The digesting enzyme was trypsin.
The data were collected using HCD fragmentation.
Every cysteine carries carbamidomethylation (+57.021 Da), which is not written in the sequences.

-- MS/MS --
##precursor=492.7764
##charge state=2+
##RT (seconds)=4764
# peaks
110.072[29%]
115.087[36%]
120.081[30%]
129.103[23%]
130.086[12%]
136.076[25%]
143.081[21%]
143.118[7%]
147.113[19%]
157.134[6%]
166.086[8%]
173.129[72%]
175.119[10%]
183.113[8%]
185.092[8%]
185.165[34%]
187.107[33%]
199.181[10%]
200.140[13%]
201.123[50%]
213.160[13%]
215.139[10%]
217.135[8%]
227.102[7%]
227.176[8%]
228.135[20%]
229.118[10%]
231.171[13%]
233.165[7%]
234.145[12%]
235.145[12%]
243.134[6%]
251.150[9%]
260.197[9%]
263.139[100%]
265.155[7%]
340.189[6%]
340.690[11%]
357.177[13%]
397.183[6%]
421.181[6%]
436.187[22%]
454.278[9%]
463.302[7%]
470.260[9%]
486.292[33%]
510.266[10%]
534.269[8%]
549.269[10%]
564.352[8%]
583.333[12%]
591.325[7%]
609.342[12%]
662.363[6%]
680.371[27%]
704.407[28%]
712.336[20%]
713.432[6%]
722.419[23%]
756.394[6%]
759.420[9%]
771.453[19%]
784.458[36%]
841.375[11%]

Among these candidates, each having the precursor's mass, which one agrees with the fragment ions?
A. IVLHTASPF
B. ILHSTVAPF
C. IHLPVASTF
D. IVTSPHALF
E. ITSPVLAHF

A, IVLHTASPF. b and y ions that find a matching peak: 6 for A, 4 for B, 2 for C, 2 for D and 2 for E.

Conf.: very high
Ion assignments: 166.09 is y1+ +F, 263.14 is y2+ +P, 213.16 is b2+ +IV, 463.30 is b4+ +LH, 564.35 is b5+ +T, 722.42 is b7+ +AS, 704.41 is b7-H2O+, 185.17 is a2+, 357.18 is internal TASP, 397.18 is internal HTAS, 110.07 is imm. H, 120.08 is imm. F